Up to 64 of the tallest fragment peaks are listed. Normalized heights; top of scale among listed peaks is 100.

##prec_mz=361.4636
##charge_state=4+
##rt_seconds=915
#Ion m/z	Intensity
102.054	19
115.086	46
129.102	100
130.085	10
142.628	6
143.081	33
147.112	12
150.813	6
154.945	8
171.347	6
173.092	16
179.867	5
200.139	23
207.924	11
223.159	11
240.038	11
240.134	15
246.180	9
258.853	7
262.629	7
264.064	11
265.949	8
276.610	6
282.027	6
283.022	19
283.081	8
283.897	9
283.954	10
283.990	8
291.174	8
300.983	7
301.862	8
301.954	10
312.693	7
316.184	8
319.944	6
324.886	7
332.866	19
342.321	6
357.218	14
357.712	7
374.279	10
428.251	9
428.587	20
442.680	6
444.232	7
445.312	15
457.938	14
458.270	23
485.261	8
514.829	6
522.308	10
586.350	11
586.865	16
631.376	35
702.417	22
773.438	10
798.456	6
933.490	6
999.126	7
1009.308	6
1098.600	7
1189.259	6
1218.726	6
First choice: AAEKAKAAAGEAKVK
Reliability: 99%
PTMs: none; Formula: C62H111N19O20; Theoretical neutral mass: 1441.8253 Da; Precursor error: +0.0 ppm; Share of listed intensity explained: 50%; Bond coverage: 11 of 14; From protein: Ribosome-binding protein 1 (RRBP1, Q9P2E9); Protein's organism: Homo sapiens; Order not shown by the fragments: A5-A7, G10-E11
Peak assignments:
ion	m/z
y1	147.112
y2	246.180
y3	374.279
y4	445.312
y4^2+	223.159
y6	631.376
y7	702.417
y8	773.438
y11^2+	522.308
y12^2+	586.350
y14^3+	457.938
b2	143.081
y1-H2O	129.102
y1-NH3	130.085
b6-H2O^2+	291.174
a2	115.086
internal EAKV	428.251
imm E	102.054
y14^3+ isotope	458.270

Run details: Sample from Homo sapiens. Spectra were acquired by HCD fragmentation.